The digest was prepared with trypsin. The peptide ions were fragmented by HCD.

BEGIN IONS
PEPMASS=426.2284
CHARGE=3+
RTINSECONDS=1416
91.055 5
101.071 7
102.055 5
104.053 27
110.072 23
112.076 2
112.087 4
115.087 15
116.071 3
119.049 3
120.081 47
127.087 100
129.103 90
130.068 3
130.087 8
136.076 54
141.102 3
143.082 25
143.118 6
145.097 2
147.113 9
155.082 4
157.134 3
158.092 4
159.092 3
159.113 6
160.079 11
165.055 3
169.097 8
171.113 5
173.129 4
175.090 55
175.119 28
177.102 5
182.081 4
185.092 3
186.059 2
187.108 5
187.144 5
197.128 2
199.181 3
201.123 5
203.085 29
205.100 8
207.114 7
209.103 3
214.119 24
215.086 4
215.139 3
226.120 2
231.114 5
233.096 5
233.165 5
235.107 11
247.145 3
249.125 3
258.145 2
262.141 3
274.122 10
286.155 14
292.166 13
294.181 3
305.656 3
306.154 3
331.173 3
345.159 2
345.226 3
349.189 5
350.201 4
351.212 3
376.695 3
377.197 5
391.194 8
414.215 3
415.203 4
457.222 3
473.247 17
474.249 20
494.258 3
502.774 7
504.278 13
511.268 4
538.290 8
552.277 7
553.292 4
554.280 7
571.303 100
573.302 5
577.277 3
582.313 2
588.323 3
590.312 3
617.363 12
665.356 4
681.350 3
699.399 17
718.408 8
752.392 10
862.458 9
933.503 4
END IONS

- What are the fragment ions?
  474.249 y4
571.303 y5
699.399 y6
350.201 y6^2
862.458 y7
201.123 b2
573.302 b10^2
457.222 y4-17
553.292 y5-18
554.280 y5-17
173.129 a2
136.076 imm. Y

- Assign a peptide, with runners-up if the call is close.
  SIVDYKPNLDL - highly likely

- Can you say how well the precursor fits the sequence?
  Taking 426.2310 as the calculated m/z, the error equals -6.0 ppm.

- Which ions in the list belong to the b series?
  b2 and b10.

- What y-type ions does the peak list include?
  y4, y5, y6 and y7.

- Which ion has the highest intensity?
  mz=571.303; ion=y5; description=the last 5 residues (PNLDL), charge 1+